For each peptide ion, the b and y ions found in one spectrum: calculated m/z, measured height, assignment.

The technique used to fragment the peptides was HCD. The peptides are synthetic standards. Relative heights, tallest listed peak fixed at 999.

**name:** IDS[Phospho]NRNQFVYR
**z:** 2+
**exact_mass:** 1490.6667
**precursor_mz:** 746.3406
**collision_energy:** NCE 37
Masse 175.119 Int. 999 [y1]
Masse 229.118 Int. 50 [b2]
Masse 338.182 Int. 360 [y2]
Masse 437.251 Int. 200 [y3]
Masse 491.764 Int. 110 [y7(2+)]
Masse 548.786 Int. 519 [y8(2+)]
Masse 584.319 Int. 310 [y4]
Masse 632.285 Int. 240 [y9(2+)]
Masse 712.378 Int. 230 [y5]
Masse 826.421 Int. 619 [y6]
Masse 1263.563 Int. 460 [y9]
//

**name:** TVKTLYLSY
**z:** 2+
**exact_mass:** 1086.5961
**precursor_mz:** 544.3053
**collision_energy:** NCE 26
Masse 182.081 Int. 689 [y1]
Masse 201.123 Int. 190 [b2]
Masse 269.113 Int. 999 [y2]
Masse 329.218 Int. 20 [b3]
Masse 353.710 Int. 20 [b6(2+)]
Masse 382.197 Int. 60 [y3]
Masse 410.252 Int. 40 [b7(2+)]
Masse 430.266 Int. 30 [b4]
Masse 453.768 Int. 70 [b8(2+)]
Masse 543.350 Int. 100 [b5]
Masse 545.261 Int. 40 [y4]
Masse 706.413 Int. 470 [b6]
Masse 819.497 Int. 480 [b7]
Masse 887.487 Int. 370 [y7]
Masse 906.529 Int. 250 [b8]
//

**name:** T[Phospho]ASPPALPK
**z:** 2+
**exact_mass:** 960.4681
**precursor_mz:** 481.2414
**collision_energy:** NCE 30
Masse 147.113 Int. 250 [y1]
Masse 244.166 Int. 999 [y2]
Masse 253.058 Int. 170 [b2]
Masse 263.173 Int. 20 [y5(2+)]
Masse 311.700 Int. 420 [y6(2+)]
Masse 340.090 Int. 30 [b3]
Masse 355.216 Int. 60 [y7(2+)]
Masse 357.250 Int. 60 [y3]
Masse 428.287 Int. 50 [y4]
Masse 525.340 Int. 619 [y5]
Masse 622.392 Int. 969 [y6]
Masse 709.424 Int. 270 [y7]
Masse 780.461 Int. 90 [y8]
//

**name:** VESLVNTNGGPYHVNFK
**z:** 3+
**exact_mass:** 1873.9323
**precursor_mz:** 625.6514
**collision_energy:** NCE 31
Masse 147.113 Int. 130 [y1]
Masse 229.118 Int. 999 [b2]
Masse 294.181 Int. 180 [y2]
Masse 316.150 Int. 320 [b3]
Masse 408.224 Int. 340 [y3]
Masse 429.234 Int. 100 [b4]
Masse 452.737 Int. 60 [y7(2+)]
Masse 481.248 Int. 50 [y8(2+)]
Masse 507.293 Int. 250 [y4]
Masse 509.759 Int. 110 [y9(2+)]
Masse 528.303 Int. 20 [b5]
Masse 566.780 Int. 170 [y10(2+)]
Masse 617.304 Int. 290 [y11(2+)]
Masse 644.352 Int. 240 [y5]
Masse 674.326 Int. 619 [y12(2+)]
Masse 723.860 Int. 549 [y13(2+)]
Masse 780.402 Int. 140 [y14(2+)]
Masse 807.415 Int. 70 [y6]
Masse 823.918 Int. 450 [y15(2+)]
Masse 888.439 Int. 110 [y16(2+)]
Masse 904.468 Int. 230 [y7]
Masse 961.489 Int. 180 [y8]
Masse 1018.510 Int. 380 [y9]
Masse 1132.553 Int. 310 [y10]
Masse 1233.601 Int. 210 [y11]
Masse 1347.644 Int. 240 [y12]
Masse 1446.712 Int. 50 [y13]
//

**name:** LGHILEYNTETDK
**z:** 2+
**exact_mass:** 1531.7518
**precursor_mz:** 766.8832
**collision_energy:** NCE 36
Masse 147.113 Int. 110 [y1]
Masse 262.140 Int. 100 [y2]
Masse 308.172 Int. 999 [b3]
Masse 363.187 Int. 180 [y3]
Masse 421.256 Int. 170 [b4]
Masse 492.230 Int. 90 [y4]
Masse 534.340 Int. 60 [b5]
Masse 593.278 Int. 100 [y5]
Masse 663.382 Int. 60 [b6]
Masse 681.830 Int. 20 [y11(2+)]
Masse 707.321 Int. 90 [y6]
Masse 826.446 Int. 20 [b7]
Masse 870.384 Int. 130 [y7]
Masse 940.489 Int. 10 [b8]
Masse 999.427 Int. 140 [y8]
Masse 1112.511 Int. 310 [y9]
Masse 1225.595 Int. 140 [y10]
//

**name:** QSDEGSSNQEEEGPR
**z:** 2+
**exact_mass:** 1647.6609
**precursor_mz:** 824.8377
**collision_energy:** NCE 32
Masse 175.119 Int. 60 [y1]
Masse 216.098 Int. 190 [b2]
Masse 272.172 Int. 150 [y2]
Masse 329.193 Int. 809 [y3]
Masse 331.125 Int. 110 [b3]
Masse 458.236 Int. 380 [y4]
Masse 460.167 Int. 80 [b4]
Masse 479.715 Int. 10 [y8(2+)]
Masse 517.189 Int. 30 [b5]
Masse 587.278 Int. 480 [y5]
Masse 595.258 Int. 20 [y11(2+)]
Masse 604.221 Int. 20 [b6]
Masse 691.253 Int. 20 [b7]
Masse 716.321 Int. 549 [y6]
Masse 805.296 Int. 30 [b8]
Masse 844.380 Int. 390 [y7]
Masse 958.422 Int. 549 [y8]
Masse 1045.454 Int. 859 [y9]
Masse 1132.487 Int. 490 [y10]
Masse 1189.508 Int. 999 [y11]
Masse 1318.551 Int. 290 [y12]
Masse 1433.578 Int. 390 [y13]
Masse 1520.609 Int. 130 [y14]
//

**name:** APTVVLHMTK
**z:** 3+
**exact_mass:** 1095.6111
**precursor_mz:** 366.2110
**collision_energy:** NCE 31
Masse 147.113 Int. 220 [y1]
Masse 169.097 Int. 160 [b2]
Masse 248.160 Int. 210 [y2]
Masse 258.634 Int. 150 [y4(2+)]
Masse 270.145 Int. 20 [b3]
Masse 315.176 Int. 80 [y5(2+)]
Masse 364.710 Int. 200 [y6(2+)]
Masse 379.201 Int. 440 [y3]
Masse 414.244 Int. 140 [y7(2+)]
Masse 464.768 Int. 180 [y8(2+)]
Masse 513.294 Int. 40 [y9(2+)]
Masse 516.260 Int. 579 [y4]
Masse 629.344 Int. 639 [y5]
Masse 728.412 Int. 999 [y6]
Masse 827.481 Int. 170 [y7]
Masse 928.528 Int. 140 [y8]
//

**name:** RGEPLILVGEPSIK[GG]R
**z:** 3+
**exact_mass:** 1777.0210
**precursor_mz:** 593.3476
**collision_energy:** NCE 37
Masse 175.119 Int. 260 [y1]
Masse 343.172 Int. 50 [b3]
Masse 357.716 Int. 260 [y5(2+)]
Masse 390.242 Int. 30 [b7(2+)]
Masse 417.257 Int. 80 [y2]
Masse 440.225 Int. 80 [b4]
Masse 530.341 Int. 70 [y3]
Masse 553.309 Int. 500 [b5]
Masse 617.373 Int. 210 [y4]
Masse 666.393 Int. 929 [b6]
Masse 714.426 Int. 999 [y5]
Masse 779.477 Int. 639 [b7]
Masse 843.468 Int. 90 [y6]
Masse 878.546 Int. 40 [b8]
Masse 900.490 Int. 629 [y7]
Masse 935.567 Int. 150 [b9]
Masse 999.558 Int. 210 [y8]
Masse 1064.610 Int. 100 [b10]
Masse 1112.642 Int. 60 [y9]
//

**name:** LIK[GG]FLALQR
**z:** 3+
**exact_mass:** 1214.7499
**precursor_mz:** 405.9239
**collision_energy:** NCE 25
Masse 175.119 Int. 140 [y1]
Masse 208.634 Int. 70 [y3(2+)]
Masse 227.175 Int. 150 [b2]
Masse 244.153 Int. 50 [y4(2+)]
Masse 303.178 Int. 310 [y2]
Masse 416.262 Int. 559 [y3]
Masse 469.313 Int. 90 [b3]
Masse 487.299 Int. 999 [y4]
Masse 495.298 Int. 170 [y7(2+)]
Masse 551.840 Int. 90 [y8(2+)]
Masse 600.383 Int. 170 [y5]
Masse 616.382 Int. 140 [b4]
Masse 729.466 Int. 80 [b5]
Masse 747.451 Int. 90 [y6]
Masse 800.503 Int. 70 [b6]
//

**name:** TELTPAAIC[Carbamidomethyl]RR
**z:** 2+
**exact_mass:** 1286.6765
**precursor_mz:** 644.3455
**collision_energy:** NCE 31
Masse 175.119 Int. 200 [y1]
Masse 231.098 Int. 764 [b2]
Masse 331.220 Int. 12 [y2]
Masse 344.182 Int. 317 [b3]
Masse 422.235 Int. 729 [y7(2+)]
Masse 445.229 Int. 212 [b4]
Masse 472.758 Int. 223 [y8(2+)]
Masse 529.300 Int. 999 [y9(2+)]
Masse 593.822 Int. 118 [y10(2+)]
Masse 604.335 Int. 24 [y4]
Masse 613.319 Int. 59 [b6]
Masse 675.372 Int. 24 [y5]
Masse 746.409 Int. 24 [y6]
Masse 843.462 Int. 411 [y7]
Masse 944.509 Int. 82 [y8]
Masse 1057.594 Int. 24 [y9]
Masse 1113.572 Int. 71 [b10]
//

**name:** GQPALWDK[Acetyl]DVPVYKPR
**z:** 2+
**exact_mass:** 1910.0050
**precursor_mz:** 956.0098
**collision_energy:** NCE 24
Masse 186.087 Int. 60 [b2]
Masse 272.172 Int. 80 [y2]
Masse 354.177 Int. 50 [b4]
Masse 400.267 Int. 20 [y3]
Masse 467.261 Int. 90 [b5]
Masse 563.330 Int. 20 [y4]
Masse 653.341 Int. 40 [b6]
Masse 722.883 Int. 50 [y11(2+)]
Masse 759.451 Int. 220 [y6]
Masse 779.425 Int. 60 [y12(2+)]
Masse 858.520 Int. 80 [y7]
Masse 863.470 Int. 999 [y14(2+)]
Masse 927.499 Int. 10 [y15(2+)]
Masse 938.473 Int. 20 [b8]
Masse 973.547 Int. 60 [y8]
Masse 1053.500 Int. 40 [b9]
Masse 1143.652 Int. 80 [y9]
Masse 1152.568 Int. 80 [b10]
Masse 1258.679 Int. 150 [y10]
Masse 1444.758 Int. 220 [y11]
Masse 1511.753 Int. 20 [b13]
Masse 1557.842 Int. 20 [y12]
//

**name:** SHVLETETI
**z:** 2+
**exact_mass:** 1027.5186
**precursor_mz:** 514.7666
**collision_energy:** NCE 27
Masse 132.102 Int. 689 [y1]
Masse 225.098 Int. 400 [b2]
Masse 233.150 Int. 999 [y2]
Masse 324.167 Int. 480 [b3]
Masse 437.251 Int. 250 [b4]
Masse 449.219 Int. 170 [b8(2+)]
Masse 566.293 Int. 450 [b5]
Masse 667.341 Int. 370 [b6]
Masse 796.384 Int. 759 [b7]
Masse 897.431 Int. 480 [b8]
//

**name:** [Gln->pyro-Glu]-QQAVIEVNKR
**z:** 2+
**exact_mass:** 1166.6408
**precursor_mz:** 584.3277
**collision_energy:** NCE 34
Masse 175.119 Int. 150 [y1]
Masse 240.098 Int. 360 [b2]
Masse 303.214 Int. 30 [y2]
Masse 311.135 Int. 959 [b3]
Masse 323.188 Int. 30 [y5(2+)]
Masse 379.730 Int. 180 [y6(2+)]
Masse 410.203 Int. 350 [b4]
Masse 417.257 Int. 150 [y3]
Masse 429.264 Int. 100 [y7(2+)]
Masse 464.782 Int. 90 [y8(2+)]
Masse 516.325 Int. 290 [y4]
Masse 523.287 Int. 60 [b5]
Masse 645.368 Int. 789 [y5]
Masse 652.330 Int. 20 [b6]
Masse 758.452 Int. 999 [y6]
Masse 857.520 Int. 150 [y7]
Masse 928.557 Int. 110 [y8]
//

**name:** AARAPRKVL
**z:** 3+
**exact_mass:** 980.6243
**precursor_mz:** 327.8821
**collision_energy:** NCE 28
Masse 132.102 Int. 234 [y1]
Masse 143.081 Int. 62 [b2]
Masse 299.183 Int. 47 [b3]
Masse 312.190 Int. 140 [b6(2+)]
Masse 376.238 Int. 999 [b7(2+)]
Masse 425.772 Int. 234 [b8(2+)]
Masse 455.801 Int. 172 [y8(2+)]
Masse 612.419 Int. 31 [y5]
Masse 623.374 Int. 31 [b6]
Masse 683.456 Int. 31 [y6]
//